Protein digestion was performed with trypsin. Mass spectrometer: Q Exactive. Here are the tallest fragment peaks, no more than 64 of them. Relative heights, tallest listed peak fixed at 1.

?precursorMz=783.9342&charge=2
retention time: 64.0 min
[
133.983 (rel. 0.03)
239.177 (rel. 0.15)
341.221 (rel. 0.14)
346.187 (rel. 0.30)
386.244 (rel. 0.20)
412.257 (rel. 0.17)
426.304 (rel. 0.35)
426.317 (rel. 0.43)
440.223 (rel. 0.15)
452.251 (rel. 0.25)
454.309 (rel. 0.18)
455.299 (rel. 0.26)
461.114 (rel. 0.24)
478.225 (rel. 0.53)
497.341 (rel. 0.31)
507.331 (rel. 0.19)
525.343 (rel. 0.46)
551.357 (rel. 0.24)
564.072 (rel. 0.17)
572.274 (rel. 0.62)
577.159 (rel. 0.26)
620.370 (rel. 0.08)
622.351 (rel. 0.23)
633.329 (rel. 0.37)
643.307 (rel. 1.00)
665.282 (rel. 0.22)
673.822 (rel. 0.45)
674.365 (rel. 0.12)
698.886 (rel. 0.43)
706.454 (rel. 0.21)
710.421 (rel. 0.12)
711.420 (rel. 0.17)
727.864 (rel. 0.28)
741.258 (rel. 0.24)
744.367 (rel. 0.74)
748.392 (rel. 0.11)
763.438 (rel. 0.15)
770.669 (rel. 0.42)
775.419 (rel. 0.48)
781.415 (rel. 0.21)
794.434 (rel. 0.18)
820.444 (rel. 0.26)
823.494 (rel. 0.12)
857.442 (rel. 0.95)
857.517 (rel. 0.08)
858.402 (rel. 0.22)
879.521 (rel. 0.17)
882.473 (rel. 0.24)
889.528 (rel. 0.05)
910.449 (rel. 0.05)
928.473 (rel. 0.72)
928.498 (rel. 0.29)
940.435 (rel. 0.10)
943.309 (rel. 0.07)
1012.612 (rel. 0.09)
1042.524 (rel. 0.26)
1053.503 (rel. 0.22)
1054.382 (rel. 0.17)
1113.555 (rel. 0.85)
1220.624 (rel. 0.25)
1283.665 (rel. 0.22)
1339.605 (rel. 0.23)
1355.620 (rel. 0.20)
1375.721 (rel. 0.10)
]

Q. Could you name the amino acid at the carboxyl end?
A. Arginine, symbol R.

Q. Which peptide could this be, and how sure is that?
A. GLIGLANALTAPEGNR, probability 0.99

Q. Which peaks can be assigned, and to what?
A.
341.221,b4+
346.187,y3+
426.304,a5+
454.309,b5+
497.341,a6+
507.331,b6-H2O+
525.343,b6+
572.274,y5+
622.351,b7-NH3+
633.329,y13-H2O++
643.307,y6+
698.886,y14++
710.421,b8+
744.367,y7+
775.419,p-NH3++
823.494,b9+
857.442,y8+
928.473,y9+
1042.524,y10+
1113.555,y11+
1283.665,y13+
1375.721,b15-NH3+

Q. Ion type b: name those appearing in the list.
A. b4, b5, b6, b8 and b9.

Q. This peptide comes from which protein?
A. Flagellar associated protein (CHLRE_09g397993v5, A0A2K3DES5), residues 115 to 130.

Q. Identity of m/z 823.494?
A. The ion b9+ gives the peak at m/z 823.494; it corresponds to the first 9 residues (GLIGLANAL), charge 1+.